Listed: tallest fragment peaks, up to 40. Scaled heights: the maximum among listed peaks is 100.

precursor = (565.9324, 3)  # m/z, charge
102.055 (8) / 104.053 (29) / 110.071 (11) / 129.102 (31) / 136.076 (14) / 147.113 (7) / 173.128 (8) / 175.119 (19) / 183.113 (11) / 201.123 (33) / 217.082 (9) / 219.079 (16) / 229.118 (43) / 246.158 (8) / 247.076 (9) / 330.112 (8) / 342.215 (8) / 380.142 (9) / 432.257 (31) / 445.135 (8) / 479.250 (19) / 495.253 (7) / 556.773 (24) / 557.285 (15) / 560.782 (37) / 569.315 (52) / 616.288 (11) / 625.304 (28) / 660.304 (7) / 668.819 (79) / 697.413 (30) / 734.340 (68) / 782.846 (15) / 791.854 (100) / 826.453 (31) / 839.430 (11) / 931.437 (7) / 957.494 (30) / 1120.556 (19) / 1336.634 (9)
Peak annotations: y1 (175.12), y2 (246.16), y4 (432.26), y5 (569.32), y6 (697.41), y7 (826.45), y8 (957.49), y8++ (479.25), y9 (1120.56), y9++ (560.78), y10++ (625.30), y11 (1336.63), y11++ (668.82), y12++ (734.34), y13++ (791.85), b2 (229.12), y11-NH3++ (660.30), y13-H2O++ (782.85), a2 (201.12), int SE (217.08), int MS (219.08), int DM (247.08), imm(E) (102.06), imm(M) (104.05), imm(H) (110.07), imm(Y) (136.08)
Likeliest peptide: IDMSEYMEKHSVAR
Assignment confidence: high, 99%
Mods: none; Explained intensity: 82%; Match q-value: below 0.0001; Protein: Chaperone protein ClpB (clpB, B2UQD4); Order not shown by the fragments: S11-V12

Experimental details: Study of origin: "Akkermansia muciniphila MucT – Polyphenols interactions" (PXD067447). The sample was obtained from Akkermansia muciniphila ATCC BAA-835. The sample: strain: MucT (ATCC BAA-835); material: cells; medium: basal medium; treatment: vehicle control; time: 12 h. The peptides come from proteins digested with trypsin. MS/MS on Orbitrap Exploris 480, fragmentation by HCD.